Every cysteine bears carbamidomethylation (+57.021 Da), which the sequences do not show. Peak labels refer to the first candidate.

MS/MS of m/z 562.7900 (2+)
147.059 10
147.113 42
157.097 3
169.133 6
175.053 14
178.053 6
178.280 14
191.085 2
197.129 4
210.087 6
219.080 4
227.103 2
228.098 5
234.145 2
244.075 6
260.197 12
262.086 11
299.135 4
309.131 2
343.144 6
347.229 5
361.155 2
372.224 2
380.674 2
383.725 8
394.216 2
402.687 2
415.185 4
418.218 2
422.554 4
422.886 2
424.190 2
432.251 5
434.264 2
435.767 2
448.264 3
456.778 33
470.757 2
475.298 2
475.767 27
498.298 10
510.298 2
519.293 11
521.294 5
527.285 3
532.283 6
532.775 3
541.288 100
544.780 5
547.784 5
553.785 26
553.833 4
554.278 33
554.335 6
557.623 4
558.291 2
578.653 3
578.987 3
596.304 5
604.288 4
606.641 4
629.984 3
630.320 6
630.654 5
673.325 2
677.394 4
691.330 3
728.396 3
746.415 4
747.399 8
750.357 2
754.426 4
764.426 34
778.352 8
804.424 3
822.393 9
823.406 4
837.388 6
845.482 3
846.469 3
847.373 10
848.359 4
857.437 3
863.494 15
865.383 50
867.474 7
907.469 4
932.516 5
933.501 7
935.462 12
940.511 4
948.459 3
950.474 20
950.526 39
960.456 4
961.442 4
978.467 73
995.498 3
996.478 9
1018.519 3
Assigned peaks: a1 (147.059), y1 (147.113), b1 (175.053), b2-H2O (244.075), y2 (260.197), b2 (262.086), b3-H2O (343.144), y3 (347.229), b3 (361.155), b7-H2O 2+ (380.674), b8-H2O 2+ (424.190), y8 2+ (432.251), y4 (434.264), y9 2+ (475.767), y5 (521.294), precursor-H2O 2+ (553.785), precursor-NH3 2+ (554.278), b5 (604.288), y6 (677.394), y7-H2O (746.415), y7-NH3 (747.399), a7 (750.357), y7 (764.426), b7 (778.352), a8 (837.388), y8-H2O (845.482), y8-NH3 (846.469), b8-H2O (847.373), b8-NH3 (848.359), y8 (863.494), b8 (865.383), y9-H2O (932.516), y9-NH3 (933.501), a9 (950.474), y9 (950.526), b9-H2O (960.456), b9-NH3 (961.442), b9 (978.467)
Possible peptides:
1. [Carbamyl]-MSVSRSSSLK	strong, 90%
Mods: carbamylation on the N-terminus; Theoretical neutral mass: 1123.5656 Da; Matched intensity: 57%; Species: Homo sapiens

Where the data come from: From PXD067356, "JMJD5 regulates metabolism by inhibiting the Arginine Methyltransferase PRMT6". The study's record names Homo sapiens and Mus musculus. PAC digest on HILIC beads (KingFisher) with trypsin; nanoLC on 25 cm Aurora C18 column, 70 min gradient; Orbitrap Fusion Lumos, DIA mode (45 windows). Experimental condition: genotype: JMJD5 wild type. Digestion protease: trypsin. The measurements used Orbitrap Fusion Lumos as the mass spectrometer and HCD for fragmentation.